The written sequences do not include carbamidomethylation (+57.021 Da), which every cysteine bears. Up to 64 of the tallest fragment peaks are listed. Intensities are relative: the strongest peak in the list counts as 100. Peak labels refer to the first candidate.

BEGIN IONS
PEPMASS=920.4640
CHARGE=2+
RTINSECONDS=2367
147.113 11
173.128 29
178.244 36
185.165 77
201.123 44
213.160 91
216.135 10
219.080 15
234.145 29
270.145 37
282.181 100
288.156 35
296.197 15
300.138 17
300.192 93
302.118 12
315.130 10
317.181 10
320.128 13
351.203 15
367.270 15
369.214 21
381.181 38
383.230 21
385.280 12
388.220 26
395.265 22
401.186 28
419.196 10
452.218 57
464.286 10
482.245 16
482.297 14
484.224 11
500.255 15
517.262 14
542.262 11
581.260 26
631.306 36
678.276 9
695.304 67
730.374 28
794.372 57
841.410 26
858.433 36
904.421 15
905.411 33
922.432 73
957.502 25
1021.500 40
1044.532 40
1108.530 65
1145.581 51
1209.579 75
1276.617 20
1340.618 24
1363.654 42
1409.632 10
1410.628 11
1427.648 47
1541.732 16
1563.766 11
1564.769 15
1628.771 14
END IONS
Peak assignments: 282.181 b3-H2O, 300.192 b3, 213.160 b2, 185.165 a2, 1209.579 y11, 922.432 y8, 695.304 y6, 1108.530 y10, 794.372 y7, 452.218 y4, 1145.581 y11-CH4SO, 1427.648 y13, 201.123 internal LS, 1363.654 y13-CH4SO, 1021.500 y9, 1044.532 y10-CH4SO, 381.181 y3, 270.145 internal SLS-H2O, 631.306 y6-CH4SO, 858.433 y8-CH4SO, 288.156 internal SLS, 905.411 y8-NH3, 173.128 internal LS-CO, 234.145 y2, 730.374 y7-CH4SO, 388.220 y4-CH4SO, 581.260 y5, 957.502 y9-CH4SO, 1340.618 y12, 395.265 b4-H2O, 1276.617 y12-CH4SO, 1564.769 y15-CH4SO M+1, 219.080 internal SM, 904.421 y8-H2O, 482.297 b5-H2O, 517.262 y5-CH4SO, 320.128 internal SMT, 302.118 internal SMT-H2O, 1563.766 y15-CH4SO, 147.113 y1, 1410.628 y13-NH3, 216.135 y2-H2O, 315.130 internal NEA, 419.196 internal SLSM, 1409.632 y13-H2O, 317.181 y3-CH4SO, 678.276 y6-NH3
First choice: VLSLSMTSVQVNEAM[Oxidation]SK
Match probability: 0.99
Precursor error: +0.9 ppm
Bonds covered: 15 of 16
Protein: Cell surface protein SprA (sprA, A0A2M8M815)
Organism: Prevotella intermedia
Precursor neutral mass: 1838.913 Da
Stretches of unproven order: V1-L2

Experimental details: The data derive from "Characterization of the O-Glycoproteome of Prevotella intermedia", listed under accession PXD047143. Sample source (organism): Prevotella intermedia ATCC 25611 = DSM 20706. Proteins were digested with trypsin. Acquired on Orbitrap Fusion Lumos.